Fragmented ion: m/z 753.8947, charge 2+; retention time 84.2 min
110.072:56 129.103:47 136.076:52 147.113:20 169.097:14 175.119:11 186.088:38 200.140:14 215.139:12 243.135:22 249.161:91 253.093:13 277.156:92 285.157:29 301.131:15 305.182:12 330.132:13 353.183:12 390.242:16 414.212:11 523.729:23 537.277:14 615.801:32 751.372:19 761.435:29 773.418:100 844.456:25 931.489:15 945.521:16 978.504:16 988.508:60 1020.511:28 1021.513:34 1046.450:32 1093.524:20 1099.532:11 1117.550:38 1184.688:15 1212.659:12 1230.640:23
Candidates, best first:
1. LYLEGSAPSGQVSAK (confidence 99%)
Explained intensity: 63%; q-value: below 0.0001; Protein match: Lysosomal-trafficking regulator (Lyst, P97412); Location: 122-136; Species: Mus musculus
Identified fragments: y1 = 147.113, y3 = 305.182, y8 = 773.418, y9 = 844.456, y10 = 931.489, y11 = 988.508, y12 = 1117.550, y13 = 1230.640, b2 = 277.156, b3 = 390.242, y1-H2O = 129.103, y2-H2O = 200.140, y12-H2O = 1099.532, a2 = 249.161, internal AP = 169.097, internal GQ = 186.088, internal LE-CO = 215.139, internal LE = 243.135, internal GQV = 285.157, immonium Y = 136.076

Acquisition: The sample derives from Mus musculus. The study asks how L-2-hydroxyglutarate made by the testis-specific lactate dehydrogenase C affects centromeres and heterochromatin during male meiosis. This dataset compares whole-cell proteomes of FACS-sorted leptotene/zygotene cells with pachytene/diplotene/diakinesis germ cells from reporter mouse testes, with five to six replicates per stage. Digestion: trypsin. MS/MS on Q Exactive Plus, fragmentation by HCD.